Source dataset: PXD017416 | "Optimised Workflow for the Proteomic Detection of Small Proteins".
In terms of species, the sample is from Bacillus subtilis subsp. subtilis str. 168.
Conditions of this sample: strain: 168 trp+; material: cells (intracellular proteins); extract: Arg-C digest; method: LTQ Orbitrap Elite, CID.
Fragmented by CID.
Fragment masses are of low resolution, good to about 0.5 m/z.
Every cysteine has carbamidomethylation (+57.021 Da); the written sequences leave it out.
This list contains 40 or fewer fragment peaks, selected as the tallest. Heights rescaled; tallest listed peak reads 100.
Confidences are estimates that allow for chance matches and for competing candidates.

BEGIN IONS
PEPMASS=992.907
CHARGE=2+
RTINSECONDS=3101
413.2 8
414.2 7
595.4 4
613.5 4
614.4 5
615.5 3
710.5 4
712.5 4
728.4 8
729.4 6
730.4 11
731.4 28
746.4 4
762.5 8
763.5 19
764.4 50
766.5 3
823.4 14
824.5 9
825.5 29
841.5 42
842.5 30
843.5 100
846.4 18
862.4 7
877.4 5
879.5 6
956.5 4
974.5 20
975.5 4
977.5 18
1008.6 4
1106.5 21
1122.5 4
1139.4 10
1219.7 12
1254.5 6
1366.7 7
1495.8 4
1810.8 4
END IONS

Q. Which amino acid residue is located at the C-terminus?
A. Arginine, i.e. R.

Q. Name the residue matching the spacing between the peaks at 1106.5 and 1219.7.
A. Gap: 113.2 | Match: leucine or isoleucine (L/I) | Residue mass: 113.1

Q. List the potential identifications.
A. DENMEFLEMDPEMAQR
Probability correct: 0.99

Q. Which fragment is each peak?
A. 731.4 [y6], 766.5 [b6], 846.4 [y7], 862.4 [b7-NH3], 879.5 [b7], 977.5 [y8], 1008.6 [b8], 1106.5 [y9], 1122.5 [b9-NH3], 1139.4 [b9], 1219.7 [y10], 1254.5 [b10], 1366.7 [y11], 1495.8 [y12], 1810.8 [b15]